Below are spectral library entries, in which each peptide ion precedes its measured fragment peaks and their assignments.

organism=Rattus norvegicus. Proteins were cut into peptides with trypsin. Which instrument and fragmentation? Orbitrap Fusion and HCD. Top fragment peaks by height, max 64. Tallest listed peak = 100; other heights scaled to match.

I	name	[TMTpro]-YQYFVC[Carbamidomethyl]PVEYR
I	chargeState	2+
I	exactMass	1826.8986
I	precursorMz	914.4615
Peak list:
120.081|27 immonium F;136.076|50 immonium Y;158.092|39 y1-NH3+;159.092|20;169.134|30;
173.056|13;175.119|95 y1+;197.129|23;206.093|22;216.098|12;
230.170|55;233.180|17;263.278|12;263.541|13;286.140|16;
301.555|29;305.214|73 tag ion;311.139|12;321.156|39 y2-NH3+;323.225|36;
326.171|19 int. PVE;338.182|100 y2+;348.257|18;357.159|27 int. VC[Carbamidomethyl]P;369.177|43;
418.299|15;440.214|30;440.283|57 a1+;450.317|13;451.320|47;
468.278|49 b1+;524.440|14;581.360|13;596.337|66 b2+;646.319|19 y5-NH3+;
653.135|13;663.346|23 y5+;694.446|23;725.368|17;725.419|45;
725.451|20;759.400|57 b3+;821.415|13;823.374|15 y6+;903.454|16;
906.468|30 b4+;923.445|17;939.201|13;1006.538|27;1070.511|19;
1166.571|17;1233.580|15;1340.591|12;1344.609|14;1524.691|20;
1599.739|16;1650.748|23;1656.749|18;1657.765|23;1667.768|52;
1668.773|84;1672.779|46;1673.794|70;1732.642|16
Match probability: 99%